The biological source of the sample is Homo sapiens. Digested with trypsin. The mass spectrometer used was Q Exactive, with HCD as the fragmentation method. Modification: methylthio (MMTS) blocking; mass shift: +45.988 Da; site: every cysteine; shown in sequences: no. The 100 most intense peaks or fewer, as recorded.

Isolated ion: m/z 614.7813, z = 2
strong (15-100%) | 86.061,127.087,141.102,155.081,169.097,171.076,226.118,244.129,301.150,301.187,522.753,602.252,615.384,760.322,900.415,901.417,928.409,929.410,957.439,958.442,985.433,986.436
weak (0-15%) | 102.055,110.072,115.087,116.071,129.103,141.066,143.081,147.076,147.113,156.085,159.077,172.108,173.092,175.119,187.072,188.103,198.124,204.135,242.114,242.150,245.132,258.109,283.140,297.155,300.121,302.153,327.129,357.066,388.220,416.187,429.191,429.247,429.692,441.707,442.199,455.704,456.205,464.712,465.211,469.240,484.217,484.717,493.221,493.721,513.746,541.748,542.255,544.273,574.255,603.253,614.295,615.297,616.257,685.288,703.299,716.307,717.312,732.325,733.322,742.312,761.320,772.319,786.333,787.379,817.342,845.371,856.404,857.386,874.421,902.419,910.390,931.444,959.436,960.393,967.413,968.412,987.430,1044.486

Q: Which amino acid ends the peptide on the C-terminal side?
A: G, that is, glycine.

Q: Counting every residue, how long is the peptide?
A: It contains 14 residues.

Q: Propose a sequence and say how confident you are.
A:
#1 SGDRGETGPAGPAG	0.99

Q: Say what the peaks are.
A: 147.08 y2, 244.13 y3, 301.15 y4, 469.24 y6, 416.19 b4, 602.25 b6, 703.30 b7, 760.32 b8, 429.19 b9^2+, 928.41 b10, 464.71 b10^2+, 985.43 b11, 493.22 b11^2+, 541.75 b12^2+, 226.12 y3-H2O, 283.14 y4-H2O, 685.29 b7-H2O, 742.31 b8-H2O, 455.70 b10-H2O^2+, 484.22 b11-H2O^2+, 574.26 a6, 732.33 a8, 900.42 a10, 957.44 a11, 297.16 int(AGPA), 102.06 imm(E), 245.13 y3 isotope, 302.15 y4 isotope, 429.69 b9^2+ isotope, 456.21 b10-H2O^2+ isotope, 465.21 b10^2+ isotope, 484.72 b11-H2O^2+ isotope, 493.72 b11^2+ isotope, 603.25 b6 isotope, 733.32 a8 isotope, 761.32 b8 isotope, 901.42 a10 isotope, 902.42 a10 2nd isotope, 929.41 b10 isotope, 958.44 a11 isotope, 986.44 b11 isotope, 987.43 b11 2nd isotope

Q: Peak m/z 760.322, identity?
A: m/z 760.322 = b8; the first 8 residues (SGDRGETG), charge 1+.

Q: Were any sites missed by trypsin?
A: 1 missed, following R4.

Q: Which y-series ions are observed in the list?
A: y2, y3, y4 and y6.